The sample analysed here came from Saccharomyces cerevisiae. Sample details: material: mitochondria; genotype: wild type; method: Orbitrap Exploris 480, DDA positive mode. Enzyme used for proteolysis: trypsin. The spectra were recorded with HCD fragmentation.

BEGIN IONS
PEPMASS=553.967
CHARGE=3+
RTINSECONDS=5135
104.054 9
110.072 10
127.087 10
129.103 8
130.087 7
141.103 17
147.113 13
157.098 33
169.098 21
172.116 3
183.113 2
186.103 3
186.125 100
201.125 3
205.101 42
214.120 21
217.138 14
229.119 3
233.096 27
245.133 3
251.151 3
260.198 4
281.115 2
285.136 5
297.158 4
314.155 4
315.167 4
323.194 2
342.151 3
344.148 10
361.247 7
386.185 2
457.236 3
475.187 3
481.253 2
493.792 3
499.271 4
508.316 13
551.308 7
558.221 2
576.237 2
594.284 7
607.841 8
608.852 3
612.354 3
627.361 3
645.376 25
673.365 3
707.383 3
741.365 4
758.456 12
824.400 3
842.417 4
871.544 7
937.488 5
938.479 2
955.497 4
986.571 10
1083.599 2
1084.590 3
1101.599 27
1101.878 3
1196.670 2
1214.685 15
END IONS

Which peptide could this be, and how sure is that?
{"NVTMIDDLIHFTLK": "confident, 99%"}

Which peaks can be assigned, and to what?
a2 186.125 | TM-CO internal 205.101 | TM internal 233.096 | y9 1101.599 | y5 645.376 | b2 214.120 | y10 1214.685 | MI-CO internal 217.138 | y1 147.113 | y4 508.316 | y6 758.456 | imm(H) 110.072 | y8 986.571 | IDD internal 344.148 | imm(M) 104.054 | y1-H2O 129.103 | y10(2+) 607.841 | y1-NH3 130.087 | y7 871.544 | y9(2+) 551.308 | y3 361.247 | HF internal 285.136 | y2 260.198 | b3-H2O 297.158 | IHFT internal 499.271 | b3 315.167 | ID internal 229.119 | IDDL internal 457.236 | MI internal 245.133 | y5-H2O 627.361 | y8(2+) 493.792 | y11(2+) 673.365 | MIDD internal 475.187 | VT internal 201.125 | IH internal 251.151 | y10-H2O 1196.670 | y5(2+) 323.194 | y9-H2O 1083.599 | HFT internal 386.185 | VT-H2O internal 183.113